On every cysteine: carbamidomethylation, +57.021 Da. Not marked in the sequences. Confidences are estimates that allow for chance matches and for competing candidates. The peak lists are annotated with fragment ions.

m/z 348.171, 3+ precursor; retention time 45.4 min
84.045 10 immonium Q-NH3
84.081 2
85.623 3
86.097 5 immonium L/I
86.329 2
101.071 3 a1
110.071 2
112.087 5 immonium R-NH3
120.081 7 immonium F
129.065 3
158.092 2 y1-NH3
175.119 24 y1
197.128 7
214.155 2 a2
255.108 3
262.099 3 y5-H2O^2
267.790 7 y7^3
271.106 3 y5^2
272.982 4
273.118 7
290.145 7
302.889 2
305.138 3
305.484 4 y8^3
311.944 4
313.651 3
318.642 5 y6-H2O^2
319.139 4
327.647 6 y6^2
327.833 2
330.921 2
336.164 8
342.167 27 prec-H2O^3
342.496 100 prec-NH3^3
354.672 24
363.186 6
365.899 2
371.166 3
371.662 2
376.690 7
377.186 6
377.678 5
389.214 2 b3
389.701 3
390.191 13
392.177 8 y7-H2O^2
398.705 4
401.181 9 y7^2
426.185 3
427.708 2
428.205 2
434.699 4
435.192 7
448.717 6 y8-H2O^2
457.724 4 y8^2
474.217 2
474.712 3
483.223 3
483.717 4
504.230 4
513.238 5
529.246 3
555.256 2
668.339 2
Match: QIFLGGVDR with a calcium ion in place of two protons (+37.947 Da) (unlocalised)
Reliability: strong, 90%

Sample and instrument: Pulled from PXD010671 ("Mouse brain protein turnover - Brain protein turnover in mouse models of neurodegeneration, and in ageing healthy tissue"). The sample comes from Mus musculus. Experimental condition: medium: heavy lysine (13C6-lysine) diet. The proteins had been digested by trypsin. Spectra from Q Exactive, fragmentation method HCD.